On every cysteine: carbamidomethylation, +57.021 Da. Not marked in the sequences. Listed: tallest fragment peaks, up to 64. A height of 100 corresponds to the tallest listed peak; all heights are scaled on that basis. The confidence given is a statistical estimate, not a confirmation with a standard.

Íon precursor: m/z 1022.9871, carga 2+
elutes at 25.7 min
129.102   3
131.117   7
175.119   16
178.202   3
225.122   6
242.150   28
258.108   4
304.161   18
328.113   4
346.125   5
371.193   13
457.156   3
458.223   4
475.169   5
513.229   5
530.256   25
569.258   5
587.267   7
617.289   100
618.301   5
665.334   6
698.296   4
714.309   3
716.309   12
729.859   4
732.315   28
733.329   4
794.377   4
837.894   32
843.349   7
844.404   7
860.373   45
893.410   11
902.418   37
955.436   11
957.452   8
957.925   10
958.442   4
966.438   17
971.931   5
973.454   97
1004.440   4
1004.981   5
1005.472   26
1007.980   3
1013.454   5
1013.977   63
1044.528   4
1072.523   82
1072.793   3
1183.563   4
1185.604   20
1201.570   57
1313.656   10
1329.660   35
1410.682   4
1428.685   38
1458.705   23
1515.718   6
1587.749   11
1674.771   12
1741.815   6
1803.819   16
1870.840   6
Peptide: LQESEEKEVLQDSPEER
Probability: 99%
Chemical formula: C84H137N23O36
Identified fragments: y_5 (617.289), b_8 (973.454), b_9 (1072.523), precursor-H2O^2+ (1013.977), y_10 (1201.570), y_7 (860.373), b_12 (1428.685), y_15^2+ (902.418), y_11 (1329.660), y_14^2+ (837.894), b_2 (242.150), y_6 (732.315), y_4 (530.256), y_12 (1458.705), b_10 (1185.604), y_2 (304.161), y_16^2+ (966.438), y_1 (175.119), y_15 (1803.819), b_3 (371.193), b_6 (716.309), y_14 (1674.771), b_8-H2O (955.436), y_15-H2O^2+ (893.410), y_13 (1587.749), b_11 (1313.656), y_16-NH3^2+ (957.925), b_7 (844.404), b_5 (587.267), y_7-NH3 (843.349), b_13 (1515.718), b_2-NH3 (225.122), y_11^2+ (665.334), b_15 (1741.815), b_16 (1870.840), internal-ESE (346.125), internal-ESEE (475.169), y_4-NH3 (513.229), b_5-H2O (569.258), y_12^2+ (729.859), b_6-H2O (698.296), internal-QE (258.108), b_4 (458.223), y_10-H2O (1183.563), y_13^2+ (794.377), internal-ESE-H2O (328.113), b_12-H2O (1410.682), y_6-H2O (714.309)

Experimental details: Experimental condition: run type: standard. Fragmentation technique: HCD. No biological sample was used; the peptides were synthesised.